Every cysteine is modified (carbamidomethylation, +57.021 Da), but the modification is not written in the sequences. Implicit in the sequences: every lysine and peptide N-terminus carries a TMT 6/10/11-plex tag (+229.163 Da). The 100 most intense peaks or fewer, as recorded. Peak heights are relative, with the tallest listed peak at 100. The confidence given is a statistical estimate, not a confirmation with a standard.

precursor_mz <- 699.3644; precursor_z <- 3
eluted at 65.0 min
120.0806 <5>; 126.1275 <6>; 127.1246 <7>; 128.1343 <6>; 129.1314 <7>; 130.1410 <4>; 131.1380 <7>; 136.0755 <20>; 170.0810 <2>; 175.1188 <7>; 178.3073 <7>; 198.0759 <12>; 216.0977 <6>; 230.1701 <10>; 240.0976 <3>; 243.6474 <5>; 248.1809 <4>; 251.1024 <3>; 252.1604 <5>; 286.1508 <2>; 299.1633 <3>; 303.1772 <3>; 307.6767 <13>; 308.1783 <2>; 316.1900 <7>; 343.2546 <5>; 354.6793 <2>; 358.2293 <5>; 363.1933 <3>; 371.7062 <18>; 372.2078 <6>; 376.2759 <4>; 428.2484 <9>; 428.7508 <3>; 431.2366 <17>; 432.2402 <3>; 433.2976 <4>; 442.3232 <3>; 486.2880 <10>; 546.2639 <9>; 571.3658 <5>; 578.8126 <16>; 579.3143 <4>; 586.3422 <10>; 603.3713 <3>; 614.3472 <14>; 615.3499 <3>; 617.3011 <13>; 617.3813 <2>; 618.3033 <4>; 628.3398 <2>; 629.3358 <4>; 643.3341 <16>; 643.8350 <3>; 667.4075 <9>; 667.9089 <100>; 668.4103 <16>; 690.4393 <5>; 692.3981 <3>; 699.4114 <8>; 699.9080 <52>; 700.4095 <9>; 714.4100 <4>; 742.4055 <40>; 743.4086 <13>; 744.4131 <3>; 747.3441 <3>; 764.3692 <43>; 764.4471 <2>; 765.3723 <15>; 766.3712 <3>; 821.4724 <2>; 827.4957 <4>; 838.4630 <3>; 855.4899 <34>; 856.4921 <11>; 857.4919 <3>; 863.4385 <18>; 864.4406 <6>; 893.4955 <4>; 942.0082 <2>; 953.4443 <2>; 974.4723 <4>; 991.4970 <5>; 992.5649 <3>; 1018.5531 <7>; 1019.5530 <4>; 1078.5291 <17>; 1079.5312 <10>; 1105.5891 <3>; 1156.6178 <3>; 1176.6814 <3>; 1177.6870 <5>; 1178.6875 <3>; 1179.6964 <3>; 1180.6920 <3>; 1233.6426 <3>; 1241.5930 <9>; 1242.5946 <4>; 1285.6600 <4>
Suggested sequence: QQQQLYSQVFADQQR (99%)
PTMs: only the fixed ones | Molecular formula: C88[13C]4H143N26[15N]O29 | Monoisotopic mass: 2095.0650 Da | Cleavages seen: 14 of 14 | Measured neutral mass: 2095.071 Da | Residues the ladder does not order: none
Peaks accounted for:
- immonium F, 120.0806
- tag reporter, 126.1275
- tag reporter, 127.1246
- tag reporter, 128.1343
- tag reporter, 129.1314
- tag reporter, 130.1410
- tag reporter, 131.1380
- immonium Y, 136.0755
- y1, 175.1188
- int(SQ), 216.0977
- intact tag, 230.1701
- int(YS), 251.1024
- y2-17, 286.1508
- y2, 303.1772
- b1, 358.2293
- y3, 431.2366
- y3+i, 432.2402
- b2, 486.2880
- y4, 546.2639
- b3, 614.3472
- b3+i, 615.3499
- y5, 617.3011
- y5+i, 618.3033
- a4, 714.4100
- b4, 742.4055
- b4+i, 743.4086
- b4+2i, 744.4131
- y6-17, 747.3441
- y6, 764.3692
- y6+i, 765.3723
- y6+2i, 766.3712
- a5, 827.4957
- b5-17, 838.4630
- b5, 855.4899
- b5+i, 856.4921
- b5+2i, 857.4919
- y7, 863.4385
- y7+i, 864.4406
- y8-17, 974.4723
- y8, 991.4970
- b6, 1018.5531
- b6+i, 1019.5530
- y9, 1078.5291
- y9+i, 1079.5312
- b7, 1105.5891
- b8, 1233.6426
- y10, 1241.5930
- y10+i, 1242.5946

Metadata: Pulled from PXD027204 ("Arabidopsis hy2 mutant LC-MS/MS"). The sample material stems from Arabidopsis thaliana. Conditions of this sample: strain: Col-4; material: seedlings; genotype: wild type; medium: half-strength Murashige and Skoog, 1% sucrose, agar; fraction: 5. Proteolysis was carried out with trypsin. Instrument used: Orbitrap Fusion Lumos. Fragmentation used: HCD.